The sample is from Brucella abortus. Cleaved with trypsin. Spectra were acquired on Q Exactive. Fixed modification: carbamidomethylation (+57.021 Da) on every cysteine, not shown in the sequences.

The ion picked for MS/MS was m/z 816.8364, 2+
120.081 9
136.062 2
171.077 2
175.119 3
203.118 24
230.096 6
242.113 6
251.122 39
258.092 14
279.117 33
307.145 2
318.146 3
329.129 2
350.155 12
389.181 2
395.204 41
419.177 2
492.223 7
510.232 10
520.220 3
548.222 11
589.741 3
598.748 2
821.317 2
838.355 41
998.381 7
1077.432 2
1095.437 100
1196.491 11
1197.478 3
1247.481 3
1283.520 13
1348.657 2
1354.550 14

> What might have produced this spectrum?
{"FMASTPCPACN[Deamidated]GYR": "99%"}

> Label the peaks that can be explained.
175.119 -> y1; 395.204 -> y3; 510.232 -> y4; 838.355 -> y7; 998.381 -> y8; 1095.437 -> y9; 548.222 -> y9 2+; 1196.491 -> y10; 598.748 -> y10 2+; 1283.520 -> y11; 1354.550 -> y12; 279.117 -> b2; 350.155 -> b3; 492.223 -> y4-H2O; 821.317 -> y7-NH3; 589.741 -> y10-H2O 2+; 419.177 -> b4-H2O; 520.220 -> b5-H2O; 251.122 -> a2; 230.096 -> internal PC-CO; 258.092 -> internal PC; 329.129 -> internal CPA; 120.081 -> Imm-F

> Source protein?
UvrABC system protein A (uvrA, P0C0Z2), residues 421 to 434.

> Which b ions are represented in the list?
b2 and b3.

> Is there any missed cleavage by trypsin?
Missed sites: 0.